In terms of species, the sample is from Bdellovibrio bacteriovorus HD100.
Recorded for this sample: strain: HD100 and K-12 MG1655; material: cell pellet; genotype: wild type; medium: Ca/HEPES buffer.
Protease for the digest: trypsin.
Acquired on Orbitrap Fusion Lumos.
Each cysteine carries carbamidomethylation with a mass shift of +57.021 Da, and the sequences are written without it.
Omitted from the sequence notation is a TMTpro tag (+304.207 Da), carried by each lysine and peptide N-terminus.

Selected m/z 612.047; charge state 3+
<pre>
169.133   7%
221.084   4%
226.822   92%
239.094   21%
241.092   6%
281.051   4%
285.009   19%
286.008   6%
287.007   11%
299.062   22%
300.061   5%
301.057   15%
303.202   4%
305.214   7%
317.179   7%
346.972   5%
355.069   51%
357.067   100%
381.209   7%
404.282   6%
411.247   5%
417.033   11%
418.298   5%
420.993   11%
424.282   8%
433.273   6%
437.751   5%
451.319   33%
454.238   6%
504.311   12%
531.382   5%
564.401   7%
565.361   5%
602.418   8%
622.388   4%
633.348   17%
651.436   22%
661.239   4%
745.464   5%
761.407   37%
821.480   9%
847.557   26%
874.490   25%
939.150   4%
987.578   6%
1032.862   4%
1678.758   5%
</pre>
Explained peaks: 305.214 cleaved tag; 424.282 y5^2+; 433.273 b1; 451.319 y1; 504.311 b2; 564.401 y2; 633.348 b3; 651.436 y3; 761.407 b4; 847.557 y5; 874.490 b5; 987.578 b6
What it could be:
- QAEQLLPVSIK [99%]
Modifications: only the fixed ones
Elemental formula: C71[13C]14H146N16[15N]4O23
Calculated mass: 1833.1221 Da
Explained intensity: 30%
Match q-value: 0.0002
Protein match: Uncharacterized protein (Bd3823, Q6MGU8)
Position in protein: 44-54
Species: Bdellovibrio bacteriovorus